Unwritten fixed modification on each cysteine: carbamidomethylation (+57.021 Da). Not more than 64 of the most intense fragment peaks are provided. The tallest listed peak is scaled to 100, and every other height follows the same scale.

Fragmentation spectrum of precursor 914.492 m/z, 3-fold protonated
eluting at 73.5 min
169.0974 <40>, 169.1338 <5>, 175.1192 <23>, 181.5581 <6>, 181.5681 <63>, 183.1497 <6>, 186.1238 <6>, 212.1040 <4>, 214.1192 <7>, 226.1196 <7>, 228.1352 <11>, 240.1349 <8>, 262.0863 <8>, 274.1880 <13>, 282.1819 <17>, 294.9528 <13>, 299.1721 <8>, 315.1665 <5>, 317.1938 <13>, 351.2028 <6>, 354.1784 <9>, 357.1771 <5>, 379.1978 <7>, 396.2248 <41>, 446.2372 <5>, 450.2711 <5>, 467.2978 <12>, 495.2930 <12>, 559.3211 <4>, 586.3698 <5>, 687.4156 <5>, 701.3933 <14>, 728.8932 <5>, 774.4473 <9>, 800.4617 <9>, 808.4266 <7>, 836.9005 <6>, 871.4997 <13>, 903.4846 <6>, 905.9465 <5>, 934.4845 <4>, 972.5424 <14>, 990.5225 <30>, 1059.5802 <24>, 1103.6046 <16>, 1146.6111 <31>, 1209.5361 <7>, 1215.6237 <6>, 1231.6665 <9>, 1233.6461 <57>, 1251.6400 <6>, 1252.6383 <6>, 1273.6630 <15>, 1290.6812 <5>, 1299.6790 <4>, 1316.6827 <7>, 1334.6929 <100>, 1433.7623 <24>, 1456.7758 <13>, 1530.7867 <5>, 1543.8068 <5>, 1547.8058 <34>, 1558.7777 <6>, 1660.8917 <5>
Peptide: VSAVMLAQLDK[Acetyl]SPQQLSESTK[Acetyl]QIR (confidence 35%) / something unlisted (confidence 65%)
Measured neutral mass: 2740.454 Da
Fragment annotation: 169.0974 (b2-H2O), 175.1192 (y1), 240.1349 (b3-H2O), 354.1784 (int(PQQ)), 357.1771 (int(QLD)), 586.3698 (y4), 687.4156 (y5), 728.8932 (y12 2+), 774.4473 (y6), 903.4846 (y7), 990.5225 (y8), 1103.6046 (y9), 1231.6665 (y10), 1233.6461 (y21-H2O 2+), 1456.7758 (y12), 1543.8068 (y13)

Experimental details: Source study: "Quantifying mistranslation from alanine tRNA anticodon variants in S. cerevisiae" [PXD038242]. Organism(s): Saccharomyces cerevisiae. The sample: material: cells; medium: medium lacking leucine and uracil. Digestion of the proteins employed trypsin. Instrument used: Orbitrap Eclipse. Fragmentation used: HCD.